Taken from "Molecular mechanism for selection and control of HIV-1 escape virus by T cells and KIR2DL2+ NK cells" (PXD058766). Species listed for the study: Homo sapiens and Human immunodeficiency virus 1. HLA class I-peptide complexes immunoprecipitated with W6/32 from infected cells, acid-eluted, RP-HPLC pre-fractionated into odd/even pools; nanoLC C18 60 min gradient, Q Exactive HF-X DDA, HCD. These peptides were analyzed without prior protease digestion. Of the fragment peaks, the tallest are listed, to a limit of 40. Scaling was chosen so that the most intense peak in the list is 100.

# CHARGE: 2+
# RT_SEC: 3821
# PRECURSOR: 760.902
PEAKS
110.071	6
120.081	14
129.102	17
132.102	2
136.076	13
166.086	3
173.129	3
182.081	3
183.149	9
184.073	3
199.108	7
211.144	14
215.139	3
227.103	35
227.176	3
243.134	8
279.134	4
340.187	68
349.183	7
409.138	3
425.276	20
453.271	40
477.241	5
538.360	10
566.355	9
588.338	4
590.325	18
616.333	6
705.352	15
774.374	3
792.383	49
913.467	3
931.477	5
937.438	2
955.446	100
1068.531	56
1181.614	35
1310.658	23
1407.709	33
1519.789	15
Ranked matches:
  IPELLYSDLQRSS: high, 99%
Modified residues: none | Chemical formula: C67H109N17O23 | Share of listed intensity explained: 89% | Bonds covered: 10 of 12 | Order taken from the database: R11-S13
Assignments: 136.076: imm Y, 183.149: a2, 199.108: internal PE-CO, 211.144: b2, 215.139: internal EL-CO, 227.103: internal PE, 227.176: internal LL, 243.134: internal EL, 340.187: b3, 349.183: y3, 425.276: a4, 453.271: b4, 477.241: y4, 538.360: a5, 566.355: b5, 590.325: y5, 616.333: internal PELLY, 705.352: y6, 774.374: y7-H2O, 792.383: y7, 913.467: b8-H2O, 931.477: b8, 937.438: y8-H2O, 955.446: y8, 1068.531: y9, 1181.614: y10, 1310.658: y11, 1407.709: y12